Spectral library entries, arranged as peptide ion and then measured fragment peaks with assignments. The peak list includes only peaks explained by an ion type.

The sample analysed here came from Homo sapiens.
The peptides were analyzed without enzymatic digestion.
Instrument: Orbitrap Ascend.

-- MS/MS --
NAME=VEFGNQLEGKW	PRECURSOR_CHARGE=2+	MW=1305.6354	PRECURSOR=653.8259
ProductMz, height, Ion
120.081, 37, imm. F
159.092, 7, imm. W
186.124, 12, int GK
201.123, 38, a2
205.097, 15, y1
215.140, 9, int LE-CO
229.118, 31, b2
243.134, 5, int LE
319.141, 4, int FGN
333.191, 4, y2
390.213, 17, y3
428.249, 3, int LEGK
447.199, 4, int FGNQ
501.246, 5, y4-H2O
519.257, 11, y4
632.343, 6, y5
644.823, 4, precursor-H2O²⁺
658.286, 4, b6-NH3
760.405, 5, y6
857.424, 4, y7-NH3
874.444, 16, y7
931.460, 30, y8
1078.531, 100, y9
1207.578, 14, y10
Estimated confidence: 0.99

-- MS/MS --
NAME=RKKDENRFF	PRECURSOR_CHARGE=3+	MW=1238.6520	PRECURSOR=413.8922
ProductMz, height, Ion
120.081, 41, imm. F
166.086, 7, y1
207.153, 4, b3²⁺
255.661, 3, b4-H2O²⁺
264.667, 4, b4²⁺
268.177, 2, b2-NH3
469.255, 2, y3
528.322, 3, b4
529.286, 4, b8-NH3²⁺
583.298, 8, y4
712.344, 8, y5
827.370, 2, y6
1074.576, 7, b8
1239.659, 100, precursor
Estimated confidence: 0.99

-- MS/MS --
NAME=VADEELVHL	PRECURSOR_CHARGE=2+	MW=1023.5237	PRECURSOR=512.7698
ProductMz, height, Ion
110.071, 14, imm. H
143.118, 28, a2
171.113, 19, b2
269.161, 49, y2
368.229, 11, y3
610.356, 11, y5
739.401, 14, y6
854.427, 100, y7
925.465, 70, y8
Estimated confidence: 0.99

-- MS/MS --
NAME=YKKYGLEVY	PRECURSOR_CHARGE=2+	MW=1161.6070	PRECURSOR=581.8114
ProductMz, height, Ion
136.076, 100, imm. Y
182.081, 67, y1
281.150, 28, y2
292.166, 16, b2
420.261, 5, b3
463.220, 7, int YGLE
523.274, 10, y4
753.427, 13, b6
864.462, 10, b7-H2O
871.457, 43, y7
882.473, 75, b7
953.550, 55, a8
981.548, 72, b8
999.552, 15, y8
Estimated confidence: 0.99

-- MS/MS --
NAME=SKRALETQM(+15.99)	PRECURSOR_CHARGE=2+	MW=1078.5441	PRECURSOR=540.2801
ProductMz, height, Ion
230.115, 2, y2-CH4SO
276.101, 4, y2-H2O
277.087, 3, y2-NH3
294.114, 3, y2
372.237, 2, b3
395.161, 4, y3
556.361, 5, b5
657.411, 2, a6
685.400, 18, b6
768.437, 9, b7-H2O
786.447, 6, b7
864.431, 2, y7
896.500, 6, b8-H2O
914.507, 42, b8
1079.561, 100, precursor
Estimated confidence: 0.99

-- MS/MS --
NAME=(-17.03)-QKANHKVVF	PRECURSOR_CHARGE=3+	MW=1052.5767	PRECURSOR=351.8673
ProductMz, height, Ion
110.070, 10, imm. H
120.081, 100, imm. F
166.087, 34, y1
222.124, 6, b2-H2O
223.108, 4, b2-NH3
240.135, 11, b2
252.109, 2, int NH
266.162, 5, int HK
293.163, 4, b3-H2O
311.172, 6, b3
323.147, 3, int ANH
425.215, 2, b4
451.241, 5, int KANH
479.270, 3, int NHKV
534.279, 11, a5
544.265, 2, b5-H2O
545.245, 5, b5-NH3
562.273, 14, b5
673.343, 10, b6-NH3
690.370, 28, b6
761.446, 25, a7
771.428, 18, b7-H2O
789.436, 29, b7
860.511, 41, a8
871.481, 3, b8-NH3
888.504, 8, b8
Estimated confidence: 0.99